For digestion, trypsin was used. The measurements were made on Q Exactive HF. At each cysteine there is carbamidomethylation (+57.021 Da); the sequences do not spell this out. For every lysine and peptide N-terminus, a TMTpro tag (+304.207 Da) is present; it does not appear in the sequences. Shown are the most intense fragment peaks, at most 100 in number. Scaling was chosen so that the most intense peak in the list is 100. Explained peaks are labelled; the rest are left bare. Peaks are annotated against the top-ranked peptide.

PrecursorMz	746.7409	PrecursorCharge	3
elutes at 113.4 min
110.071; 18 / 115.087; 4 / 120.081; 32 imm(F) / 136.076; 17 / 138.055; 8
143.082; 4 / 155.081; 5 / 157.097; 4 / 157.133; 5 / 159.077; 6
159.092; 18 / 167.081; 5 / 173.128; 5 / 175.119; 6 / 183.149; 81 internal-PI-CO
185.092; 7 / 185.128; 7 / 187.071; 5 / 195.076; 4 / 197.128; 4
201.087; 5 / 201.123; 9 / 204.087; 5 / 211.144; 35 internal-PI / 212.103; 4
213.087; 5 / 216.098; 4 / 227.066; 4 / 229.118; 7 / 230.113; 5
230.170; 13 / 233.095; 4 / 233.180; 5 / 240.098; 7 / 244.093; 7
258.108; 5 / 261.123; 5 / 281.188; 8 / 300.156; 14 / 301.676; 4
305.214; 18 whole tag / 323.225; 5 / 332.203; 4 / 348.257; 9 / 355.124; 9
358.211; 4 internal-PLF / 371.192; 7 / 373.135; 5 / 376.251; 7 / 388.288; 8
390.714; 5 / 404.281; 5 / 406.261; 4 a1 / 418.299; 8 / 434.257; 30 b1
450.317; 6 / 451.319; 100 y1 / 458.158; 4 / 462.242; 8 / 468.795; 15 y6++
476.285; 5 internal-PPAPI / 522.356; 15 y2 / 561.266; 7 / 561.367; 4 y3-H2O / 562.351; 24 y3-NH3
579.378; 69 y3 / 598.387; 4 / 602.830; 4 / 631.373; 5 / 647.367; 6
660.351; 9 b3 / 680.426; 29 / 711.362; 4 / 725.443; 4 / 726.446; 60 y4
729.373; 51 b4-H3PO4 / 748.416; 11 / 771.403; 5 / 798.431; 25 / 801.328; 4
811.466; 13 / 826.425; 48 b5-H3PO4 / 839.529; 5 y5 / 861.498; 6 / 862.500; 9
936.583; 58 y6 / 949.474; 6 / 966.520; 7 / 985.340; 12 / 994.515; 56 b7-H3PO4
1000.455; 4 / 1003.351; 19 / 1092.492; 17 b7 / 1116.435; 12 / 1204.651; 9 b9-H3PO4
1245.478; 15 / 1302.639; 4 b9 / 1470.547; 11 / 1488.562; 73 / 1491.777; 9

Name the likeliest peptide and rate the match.
1) EPES[+79.9663]PPAPIPLFGAK | very strong

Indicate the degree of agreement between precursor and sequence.
The error is +0.6 ppm, given a calculated m/z of 746.7404.

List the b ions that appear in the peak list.
b1, b3, b7 and b9.

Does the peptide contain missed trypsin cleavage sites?
Missed cleavages: none.

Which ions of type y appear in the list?
y1, y2, y3, y4, y5 and y6.